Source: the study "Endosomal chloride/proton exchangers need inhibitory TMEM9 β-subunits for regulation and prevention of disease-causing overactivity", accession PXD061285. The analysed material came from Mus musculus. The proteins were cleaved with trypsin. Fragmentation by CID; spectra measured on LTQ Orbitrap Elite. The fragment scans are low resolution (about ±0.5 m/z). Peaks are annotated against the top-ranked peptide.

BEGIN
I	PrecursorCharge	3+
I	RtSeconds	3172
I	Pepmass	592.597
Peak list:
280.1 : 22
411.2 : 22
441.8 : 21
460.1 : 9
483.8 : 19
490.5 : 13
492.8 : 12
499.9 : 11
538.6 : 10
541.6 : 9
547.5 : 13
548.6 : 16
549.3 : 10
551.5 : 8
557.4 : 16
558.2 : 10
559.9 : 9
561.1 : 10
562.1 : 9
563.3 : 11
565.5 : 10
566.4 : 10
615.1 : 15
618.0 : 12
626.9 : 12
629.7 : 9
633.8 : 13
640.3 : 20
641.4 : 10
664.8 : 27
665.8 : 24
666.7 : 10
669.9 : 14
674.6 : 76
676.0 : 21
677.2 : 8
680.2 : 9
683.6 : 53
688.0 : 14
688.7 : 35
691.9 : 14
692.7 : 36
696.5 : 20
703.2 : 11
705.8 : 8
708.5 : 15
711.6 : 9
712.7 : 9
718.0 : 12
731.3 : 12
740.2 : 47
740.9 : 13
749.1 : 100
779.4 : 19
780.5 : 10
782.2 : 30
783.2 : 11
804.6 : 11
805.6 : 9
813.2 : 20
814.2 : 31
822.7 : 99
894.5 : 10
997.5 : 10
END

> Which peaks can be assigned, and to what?
y2 (280.1); y3 (411.2); y7 (779.4); y8 (894.5); b6 (640.3); b8^2+ (441.8); b9 (997.5); b12^2+ (626.9); b13^2+ (683.6); b14^2+ (749.1); b15^2+ (822.7); b13-H2O^2+ (674.6); b6 isotope (641.4); y7 isotope (780.5)

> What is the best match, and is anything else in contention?
HMAQTANQDPASIMFN
Confidence: 99%
Close rivals: none close

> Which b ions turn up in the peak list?
b6, b8, b9, b12, b13, b14 and b15.

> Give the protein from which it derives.
H(+)/Cl(-) exchange transporter 3 (Clcn3, P51791), residues 803 to 818.